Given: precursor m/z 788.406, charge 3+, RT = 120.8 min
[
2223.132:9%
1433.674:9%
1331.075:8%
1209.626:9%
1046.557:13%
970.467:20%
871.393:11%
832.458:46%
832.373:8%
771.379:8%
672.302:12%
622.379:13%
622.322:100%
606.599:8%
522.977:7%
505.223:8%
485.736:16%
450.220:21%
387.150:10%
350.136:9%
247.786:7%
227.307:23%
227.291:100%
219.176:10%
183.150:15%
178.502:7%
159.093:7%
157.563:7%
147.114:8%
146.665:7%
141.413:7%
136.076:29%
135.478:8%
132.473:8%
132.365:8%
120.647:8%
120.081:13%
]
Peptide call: WVDGDVVQALAYDVPIPGYGTK (fairly confident, 90%)
Molecular formula: C110H163N25O33
Calculated monoisotopic mass: 2362.1845 Da
Backbone bonds with an ion: 8 of 21
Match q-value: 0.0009
Order not shown by the fragments: W1-V6, Q8-A9, L10-A11, D13-V14, P15-I16, P17-T21
Assigned peaks:
m/z 622.322: y6
m/z 832.458: y8
m/z 136.076: Y immonium
m/z 970.467: b9
m/z 1046.557: y10
m/z 672.302: b6
m/z 387.150: internal VDGD
m/z 1209.626: y11
m/z 350.136: internal AYD
m/z 771.379: b7
m/z 147.114: y1
m/z 159.093: W immonium

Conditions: Taxonomy: Arabidopsis thaliana. Recorded for this sample: strain: Col-0; material: seedlings, 7-day-old; extract: streptavidin pull-down of biotinylated proteins, on-bead trypsin digest. Digestion protease: trypsin. Spectra were recorded on Orbitrap Exploris 480 using HCD fragmentation.